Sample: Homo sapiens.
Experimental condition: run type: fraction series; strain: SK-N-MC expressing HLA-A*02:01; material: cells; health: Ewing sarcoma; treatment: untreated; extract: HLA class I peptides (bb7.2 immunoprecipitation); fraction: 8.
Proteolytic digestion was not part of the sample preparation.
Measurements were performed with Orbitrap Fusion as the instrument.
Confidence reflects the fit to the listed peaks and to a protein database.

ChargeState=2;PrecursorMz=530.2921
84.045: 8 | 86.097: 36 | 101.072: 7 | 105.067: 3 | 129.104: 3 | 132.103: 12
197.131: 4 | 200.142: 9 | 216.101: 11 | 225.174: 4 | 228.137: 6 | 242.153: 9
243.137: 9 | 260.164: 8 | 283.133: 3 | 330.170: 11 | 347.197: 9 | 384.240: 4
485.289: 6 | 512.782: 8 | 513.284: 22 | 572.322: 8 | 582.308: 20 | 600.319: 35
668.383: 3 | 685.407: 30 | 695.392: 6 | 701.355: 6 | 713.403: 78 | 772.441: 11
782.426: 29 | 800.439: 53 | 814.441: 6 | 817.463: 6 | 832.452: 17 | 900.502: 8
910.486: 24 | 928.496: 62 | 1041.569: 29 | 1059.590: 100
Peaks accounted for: 132.10 is y1 +L, 260.16 is y2 +Q, 347.20 is y3 +S, 384.24 is b3 +RIN, 513.28 is b4 +E, 600.32 is b5 +S, 713.40 is b6 +L, 800.44 is b7 +S, 928.50 is b8 +Q, 242.15 is y2-18, 243.14 is y2-17, 330.17 is y3-17, 582.31 is b5-18, 695.39 is b6-18, 782.43 is b7-18, 910.49 is b8-18, 485.29 is a4, 572.32 is a5, 685.41 is a6, 772.44 is a7, 900.50 is a8, 1059.59 is prec, 200.14 is int IN-28, 216.10 is int SQ, 228.14 is int IN, 84.05 is immonium E-18, 86.10 is immonium L/I, 101.07 is immonium Q
Candidates:
1) RINESLSQL, 0.99
Molecular formula: C44H78N14O16
Calculated monoisotopic mass: 1058.5720 Da
Mass error: -2.2 ppm
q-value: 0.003
Source protein: Transcription factor HES-1 (HES1, Q14469)
Organism: Homo sapiens
Order taken from the database: R1-N3